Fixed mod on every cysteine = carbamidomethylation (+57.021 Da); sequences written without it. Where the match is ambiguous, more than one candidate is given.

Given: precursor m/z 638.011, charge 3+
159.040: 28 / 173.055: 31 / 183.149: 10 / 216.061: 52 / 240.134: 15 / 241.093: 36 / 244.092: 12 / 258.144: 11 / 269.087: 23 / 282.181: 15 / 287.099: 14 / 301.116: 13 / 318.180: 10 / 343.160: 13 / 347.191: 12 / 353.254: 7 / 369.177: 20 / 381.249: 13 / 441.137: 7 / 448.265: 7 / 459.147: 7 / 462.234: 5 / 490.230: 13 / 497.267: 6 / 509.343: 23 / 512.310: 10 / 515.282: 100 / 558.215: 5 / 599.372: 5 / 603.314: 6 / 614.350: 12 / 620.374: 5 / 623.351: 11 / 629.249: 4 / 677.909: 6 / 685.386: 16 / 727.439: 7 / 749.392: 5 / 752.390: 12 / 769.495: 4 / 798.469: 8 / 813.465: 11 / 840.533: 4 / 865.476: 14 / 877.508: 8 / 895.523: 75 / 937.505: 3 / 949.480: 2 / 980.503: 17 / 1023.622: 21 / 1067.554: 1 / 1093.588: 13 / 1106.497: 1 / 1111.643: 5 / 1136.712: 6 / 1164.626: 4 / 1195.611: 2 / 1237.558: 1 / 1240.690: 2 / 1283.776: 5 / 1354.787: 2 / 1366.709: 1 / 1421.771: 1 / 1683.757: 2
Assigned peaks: y5 = 515.282, y9 = 895.523, b2 = 216.061, int. GD = 173.055, b1 = 159.040, b3-H2O = 269.087, y10 = 1023.622, int. PAAE = 369.177, y7 = 685.386, int. PLA = 282.181, int. PAA = 240.134, b3 = 287.099, int. PLAV = 381.249, int. AGDV = 343.160, int. GAGD = 301.116, y3 = 347.191, int. AGD = 244.092, y6 = 614.350, y5++ = 258.144, y16++ = 813.465, int. VAF = 318.180, y10++ = 512.310, y8 = 798.469, b5 = 459.147, b5-H2O = 441.137, y14++ = 727.439, y9++ = 448.265, y13++ = 677.909, y11 = 1136.712, y5-H2O = 497.267, y12 = 1283.776, b6 = 558.215, b7 = 629.249
Candidate: [+43.0058]-DGAGDVAFIKPLAVPAAEK 80%
Observed mass: 1911.011 Da

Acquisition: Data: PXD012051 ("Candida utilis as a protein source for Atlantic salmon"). Biological source: Salmo salar. Sample conditions: material: blood plasma. The protease here was trypsin. The peptides were measured on Q Exactive.